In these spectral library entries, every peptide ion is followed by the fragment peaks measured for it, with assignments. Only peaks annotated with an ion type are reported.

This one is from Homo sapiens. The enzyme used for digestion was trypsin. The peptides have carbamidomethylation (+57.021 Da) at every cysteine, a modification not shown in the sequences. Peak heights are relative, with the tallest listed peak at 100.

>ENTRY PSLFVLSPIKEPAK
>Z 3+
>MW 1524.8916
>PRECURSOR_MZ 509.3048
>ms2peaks
120.081 (36) (immonium F);
129.102 (50) (y1-18);
130.087 (40) (y1-17);
147.112 (46) (y1);
157.098 (18) (a2);
167.081 (13) (b2-18);
185.093 (23) (b2);
201.124 (25) (y2-17);
280.167 (12) (b3-18);
298.176 (19) (b3);
315.203 (30) (y3);
348.193 (14) (internal SLF);
435.258 (16) (y8(2+));
445.247 (23) (b4);
544.314 (26) (b5);
555.317 (13) (y5-17);
572.341 (29) (y5);
685.429 (13) (y6);
782.479 (100) (y7);
869.507 (47) (y8);
982.594 (25) (y9)
Reliability: high

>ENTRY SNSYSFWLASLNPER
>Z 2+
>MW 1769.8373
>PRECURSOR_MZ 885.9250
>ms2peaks
120.081 (51) (immonium F);
136.076 (17) (immonium Y);
159.092 (10) (immonium W);
173.130 (5) (internal SL-28);
175.119 (24) (y1);
200.140 (5) (internal LN-28);
201.123 (5) (internal SL);
202.083 (25) (b2);
228.134 (25) (internal LN);
271.104 (19) (b3-18);
289.114 (14) (b3);
315.168 (5) (internal SLN);
384.188 (9) (y3-17);
401.214 (27) (y3);
434.167 (4) (b4-18);
498.229 (5) (y4-17);
515.258 (18) (y4);
628.345 (14) (y5);
715.372 (48) (y6);
768.402 (6) (y7-18);
786.410 (90) (y7);
899.493 (83) (y8);
1085.574 (100) (y9);
1232.642 (51) (y10);
1319.673 (79) (y11);
1569.764 (10) (y13)
Reliability: high